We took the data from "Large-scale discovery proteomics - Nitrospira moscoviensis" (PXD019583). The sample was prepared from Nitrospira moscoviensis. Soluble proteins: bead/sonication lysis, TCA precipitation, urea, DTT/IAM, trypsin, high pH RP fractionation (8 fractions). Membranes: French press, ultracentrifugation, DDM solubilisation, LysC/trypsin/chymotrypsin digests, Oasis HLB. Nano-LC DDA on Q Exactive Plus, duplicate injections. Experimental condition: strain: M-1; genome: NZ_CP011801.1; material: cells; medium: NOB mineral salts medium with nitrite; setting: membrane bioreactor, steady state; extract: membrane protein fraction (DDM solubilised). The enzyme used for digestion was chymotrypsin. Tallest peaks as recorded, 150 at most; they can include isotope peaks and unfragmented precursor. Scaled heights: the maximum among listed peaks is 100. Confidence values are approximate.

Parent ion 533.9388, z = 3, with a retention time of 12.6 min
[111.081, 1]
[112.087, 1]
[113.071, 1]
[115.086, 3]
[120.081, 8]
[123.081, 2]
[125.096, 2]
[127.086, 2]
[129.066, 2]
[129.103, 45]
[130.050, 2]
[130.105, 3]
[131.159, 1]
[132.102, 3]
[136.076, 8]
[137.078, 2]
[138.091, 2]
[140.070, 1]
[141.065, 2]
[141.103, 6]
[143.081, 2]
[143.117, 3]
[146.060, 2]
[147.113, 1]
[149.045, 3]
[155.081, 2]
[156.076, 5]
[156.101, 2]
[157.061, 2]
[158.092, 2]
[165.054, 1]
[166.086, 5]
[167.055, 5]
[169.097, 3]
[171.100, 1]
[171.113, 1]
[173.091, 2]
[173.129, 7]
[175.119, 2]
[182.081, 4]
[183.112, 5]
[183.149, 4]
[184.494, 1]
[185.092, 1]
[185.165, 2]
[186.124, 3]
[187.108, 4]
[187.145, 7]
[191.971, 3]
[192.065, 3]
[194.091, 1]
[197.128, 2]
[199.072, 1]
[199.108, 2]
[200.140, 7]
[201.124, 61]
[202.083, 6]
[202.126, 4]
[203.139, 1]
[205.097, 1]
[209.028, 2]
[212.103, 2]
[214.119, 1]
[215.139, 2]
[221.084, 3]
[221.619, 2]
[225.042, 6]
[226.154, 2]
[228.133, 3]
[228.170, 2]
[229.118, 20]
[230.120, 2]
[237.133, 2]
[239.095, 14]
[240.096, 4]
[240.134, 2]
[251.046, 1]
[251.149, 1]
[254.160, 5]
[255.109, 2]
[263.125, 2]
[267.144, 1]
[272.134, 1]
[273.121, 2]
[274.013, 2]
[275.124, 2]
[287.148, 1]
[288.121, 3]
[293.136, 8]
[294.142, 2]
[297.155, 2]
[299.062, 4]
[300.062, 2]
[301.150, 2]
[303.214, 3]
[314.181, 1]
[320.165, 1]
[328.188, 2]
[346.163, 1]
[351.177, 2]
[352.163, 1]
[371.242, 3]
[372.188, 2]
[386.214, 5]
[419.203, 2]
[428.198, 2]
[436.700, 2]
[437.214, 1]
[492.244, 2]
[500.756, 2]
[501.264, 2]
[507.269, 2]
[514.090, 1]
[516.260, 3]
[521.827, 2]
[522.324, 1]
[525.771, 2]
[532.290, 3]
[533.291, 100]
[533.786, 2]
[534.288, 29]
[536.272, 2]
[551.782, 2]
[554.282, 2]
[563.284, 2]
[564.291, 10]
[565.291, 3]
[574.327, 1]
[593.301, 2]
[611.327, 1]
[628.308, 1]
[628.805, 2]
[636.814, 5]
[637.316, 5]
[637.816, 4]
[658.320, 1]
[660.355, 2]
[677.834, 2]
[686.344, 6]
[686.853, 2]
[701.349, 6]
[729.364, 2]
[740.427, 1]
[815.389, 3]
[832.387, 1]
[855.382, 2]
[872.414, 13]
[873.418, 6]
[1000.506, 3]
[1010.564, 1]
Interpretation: DLVSNAKGNHGGRQF, 99%
Explained intensity: 30%
Cleavages seen: 11 of 14
Taxon: Nitrospira moscoviensis
Observed mass: 1598.795 Da
Peak labels: 112.087 [immonium R-NH3]; 120.081 [immonium F]; 166.086 [y1]; 201.124 [a2]; 202.126 [a2 M+1]; 229.118 [b2]; 230.120 [b2 M+1]; 255.109 [internal SNA-H2O]; 273.121 [internal SNA]; 301.150 [internal VSN]; 314.181 [internal NAK]; 328.188 [b3]; 351.177 [y6^2]; 372.188 [internal VSNA]; 428.198 [y8-NH3^2]; 492.244 [y9-NH3^2]; 500.756 [y9^2]; 507.269 [y4]; 536.272 [y10^2]; 564.291 [y5]; 565.291 [y5 M+1]; 593.301 [y11^2]; 628.308 [y12-NH3^2]; 636.814 [y12^2]; 637.316 [y12^2 M+1]; 637.816 [y12^2 M+2]; 677.834 [y13-NH3^2]; 686.344 [y13^2]; 701.349 [y6]; 815.389 [y7]; 855.382 [y8-NH3]; 872.414 [y8]; 873.418 [y8 M+1]; 1000.506 [y9]